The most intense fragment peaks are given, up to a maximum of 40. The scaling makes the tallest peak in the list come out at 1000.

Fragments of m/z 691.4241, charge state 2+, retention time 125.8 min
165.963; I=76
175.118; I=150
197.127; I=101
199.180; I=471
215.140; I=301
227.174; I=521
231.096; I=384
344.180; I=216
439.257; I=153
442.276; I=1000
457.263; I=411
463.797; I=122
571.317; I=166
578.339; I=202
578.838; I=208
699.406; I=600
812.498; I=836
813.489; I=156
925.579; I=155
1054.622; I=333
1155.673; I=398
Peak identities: [(175.118, "y_1 +R"), (442.276, "y_4 +PGI"), (571.317, "y_5 +E"), (699.406, "y_6 +K"), (812.498, "y_7 +L"), (925.579, "y_8 +I"), (1054.622, "y_9 +E"), (1155.673, "y_10 +T"), (578.339, "y_10^2"), (227.174, "b_2 +IL"), (457.263, "b_4 +TE"), (439.257, "b_4-H2O"), (199.180, "a_2"), (197.127, "internal-LT-H2O"), (215.140, "internal-LT"), (231.096, "internal-TE"), (344.180, "internal-LTE"), (578.838, "y_10^2 M+1")]
Hits:
1) ILTEILKEPGIR - confident
Modified residues: none | Formula: C63H112N16O18 | Theoretical neutral mass: 1380.8341 Da | Precursor error: -0.3 ppm | Intensity explained: 95% | Observed mass: 1380.834 Da | Termini: one end was not made by the enzyme

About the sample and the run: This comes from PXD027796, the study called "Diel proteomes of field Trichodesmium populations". Conditions of this sample: organism: Trichodesmium; material: colonies of mixed morphology; setting: open ocean surface, subtropical Atlantic; extract: SDS protein extract, tryptic digest. The protein sample was treated with trypsin for digestion. Recorded on Q Exactive HF.